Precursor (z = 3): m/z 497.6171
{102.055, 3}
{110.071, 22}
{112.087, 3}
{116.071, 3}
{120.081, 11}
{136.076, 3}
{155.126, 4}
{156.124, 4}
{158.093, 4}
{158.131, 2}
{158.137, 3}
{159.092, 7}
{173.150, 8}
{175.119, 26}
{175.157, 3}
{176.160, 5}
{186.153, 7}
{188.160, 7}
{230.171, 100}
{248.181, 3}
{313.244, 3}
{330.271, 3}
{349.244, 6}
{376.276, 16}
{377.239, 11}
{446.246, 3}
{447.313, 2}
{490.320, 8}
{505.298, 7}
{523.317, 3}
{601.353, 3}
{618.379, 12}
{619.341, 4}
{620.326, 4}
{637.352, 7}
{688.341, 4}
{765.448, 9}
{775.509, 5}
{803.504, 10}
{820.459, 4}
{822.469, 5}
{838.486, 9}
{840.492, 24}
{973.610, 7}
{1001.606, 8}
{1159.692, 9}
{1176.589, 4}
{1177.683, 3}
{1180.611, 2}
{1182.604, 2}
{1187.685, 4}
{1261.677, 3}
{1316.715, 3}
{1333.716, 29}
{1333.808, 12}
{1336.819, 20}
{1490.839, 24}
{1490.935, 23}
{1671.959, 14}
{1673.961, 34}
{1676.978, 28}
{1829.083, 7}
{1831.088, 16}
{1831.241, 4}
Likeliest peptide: (tmt)-SEK(tmt)PTWER, 90%
PTMs: a TMT 6/10/11-plex tag on the N-terminus and a TMT 6/10/11-plex tag on K3
Formula: C61[13C]8H109N15[15N]2O19
Monoisotopic mass: 1489.8295 Da
Error: -0.0 ppm
Matched intensity: 34%
Cleavages seen: 5 of 7
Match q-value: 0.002
Species: Homo sapiens
Neutral mass: 1489.829 Da
Peak assignments: y1 = 175.119; y5 = 688.341; b2 = 446.246; b3 = 803.504; b5 = 1001.606; b6 = 1187.685; y1-NH3 = 158.093; a3 = 775.509; a5 = 973.610; a6 = 1159.692; precursor = 1490.839; E immonium = 102.055; R-NH3 immonium = 112.087; W immonium = 159.092; tag ion = 230.171

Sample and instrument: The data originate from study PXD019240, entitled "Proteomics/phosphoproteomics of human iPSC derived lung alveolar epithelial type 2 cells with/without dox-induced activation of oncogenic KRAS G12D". The sample comes from Homo sapiens. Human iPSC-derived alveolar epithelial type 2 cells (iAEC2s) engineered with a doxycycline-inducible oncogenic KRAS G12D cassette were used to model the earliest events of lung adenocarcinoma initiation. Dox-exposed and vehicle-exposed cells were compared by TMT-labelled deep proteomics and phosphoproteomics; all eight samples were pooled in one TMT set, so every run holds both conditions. Proteolytic enzyme: trypsin. Instrument = Q Exactive HF-X. Note that fragments of known charge are reported as if singly charged.